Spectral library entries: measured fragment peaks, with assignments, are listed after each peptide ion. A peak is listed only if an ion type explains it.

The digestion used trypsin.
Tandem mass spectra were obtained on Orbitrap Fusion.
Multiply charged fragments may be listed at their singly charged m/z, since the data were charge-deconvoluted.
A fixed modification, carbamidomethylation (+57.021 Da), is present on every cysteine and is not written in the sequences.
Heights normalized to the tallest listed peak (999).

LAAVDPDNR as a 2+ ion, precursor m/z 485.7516
157.134[427] a2
158.093[53] y1-NH3
175.119[230] y1
185.128[506] b2
256.164[231] b3
289.162[311] y2
501.242[999] y4
616.263[87] y5
715.329[70] y6
786.368[166] y7
857.401[120] y8
Probability correct: 0.99

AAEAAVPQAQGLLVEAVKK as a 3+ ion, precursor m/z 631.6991
102.055[260] imm(E)
115.087[844] a2
129.102[379] y1-H2O
130.086[80] y1-NH3
143.081[639] b2
147.113[237] y1
272.123[559] b3
275.207[121] y2
297.155[177] PQA internal
343.159[222] b4
386.206[88] a5
414.192[174] b5
425.216[180] PQAQ internal
513.270[75] b6
673.413[181] y6
786.500[140] y7
956.613[169] y9
1084.677[82] y10
1155.705[204] y11
1380.820[999] y13
Probability correct: 0.99

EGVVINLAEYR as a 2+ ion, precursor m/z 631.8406
102.055[115] a1
136.076[282] imm(Y)
157.133[107] LA-CO internal
158.093[48] y1-NH3
159.076[182] a2
169.061[119] b2-H2O
171.150[378] VV-CO internal
175.119[207] y1
185.128[50] LA internal
185.165[246] VI-CO internal
187.071[533] b2
199.144[122] VV internal
213.159[78] VI internal
228.134[159] IN internal
258.144[152] a3
268.129[173] b3-H2O
286.140[548] b3
338.182[257] y2
357.213[58] a4
367.197[99] b4-H2O
385.211[89] b4
467.225[91] y3
538.263[306] y4
651.342[138] y5
748.362[84] y6-NH3
765.389[999] y6
878.469[988] y7
977.548[442] y8
Probability correct: 0.99

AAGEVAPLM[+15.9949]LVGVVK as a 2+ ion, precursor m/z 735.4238
102.055[219] imm(E)
115.087[159] a2
129.102[284] y1-H2O
143.082[357] b2
147.113[258] y1
200.103[256] b3
301.150[218] a4
327.239[436] y3-H2O
329.146[579] b4
402.270[207] y4
428.213[280] b5
726.419[179] precursor-H2O++
907.595[545] y9-CH4SO
971.598[999] y9
978.639[166] y10-CH4SO
1042.631[515] y10
Probability correct: 0.99